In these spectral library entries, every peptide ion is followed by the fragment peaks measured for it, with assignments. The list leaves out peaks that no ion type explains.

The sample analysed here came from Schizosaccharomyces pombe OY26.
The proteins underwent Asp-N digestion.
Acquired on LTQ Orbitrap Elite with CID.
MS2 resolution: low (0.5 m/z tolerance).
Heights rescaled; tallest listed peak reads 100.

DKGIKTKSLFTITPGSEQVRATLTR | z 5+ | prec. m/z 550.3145
439.08	73 "y12(3+)"
472.77	34 "y13(3+) or y8(2+)"
478.82	24 "b13(3+)"
610.46	11 "b11(2+)"
658.10	100 "y12(2+)"
667.20	21 "b12(2+)"
708.71	11 "y13(2+) or b13-H2O(2+)"
717.90	34 "b13(2+)"
Est. probability: 99%

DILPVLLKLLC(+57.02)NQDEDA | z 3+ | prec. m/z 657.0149
229.19	20 "b2"
342.22	17 "b3"
764.41	12 "b7"
805.44	35 "y14-H2O(2+)"
814.46	100 "y14(2+)"
818.55	18 "b14(2+)"
851.24	13 "y7"
871.18	80 "y15(2+)"
883.16	49 "b15(2+)"
940.33	31 "b16(2+)"
1118.62	18 "b10"
Est. probability: 99%

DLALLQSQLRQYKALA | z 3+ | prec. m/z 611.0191
201.06	9 "a2"
229.06	11 "b2"
300.11	14 "b3"
413.20	9 "b4"
526.31	10 "b5"
535.05	8 "y14(3+)"
545.97	7 "y9(2+)"
581.52	13 "b15(3+)"
633.97	8 "b11(2+)"
636.42	6 "b6-H2O"
653.86	57 "y11(2+)"
693.25	8 "y6"
710.07	100 "y12(2+)"
715.60	6 "b12(2+)"
766.66	69 "y13(2+)"
802.14	88 "y14(2+)"
815.15	27 "b14(2+)"
871.77	41 "b15(2+)"
Est. probability: 99%

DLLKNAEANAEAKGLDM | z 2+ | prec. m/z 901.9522
563.25	18 "y5"
584.29	10 "b5"
634.46	25 "y6"
655.16	12 "b6"
731.74	33 "y14(2+)"
784.47	17 "b7"
788.05	17 "y15(2+)"
827.56	100 "b16(2+)"
834.44	14 "y8"
948.40	24 "y9"
969.53	10 "b9"
1019.37	32 "y10"
1020.45	11 "y10 M+1"
1148.41	24 "y11"
1149.56	16 "y11 M+1"
1152.43	10 "b11-NH3"
1169.49	14 "b11"
1219.49	18 "y12"
1240.61	18 "b12"
1241.61	9 "b12 M+1"
1333.52	42 "y13"
1334.51	21 "y13 M+1"
Est. probability: 99%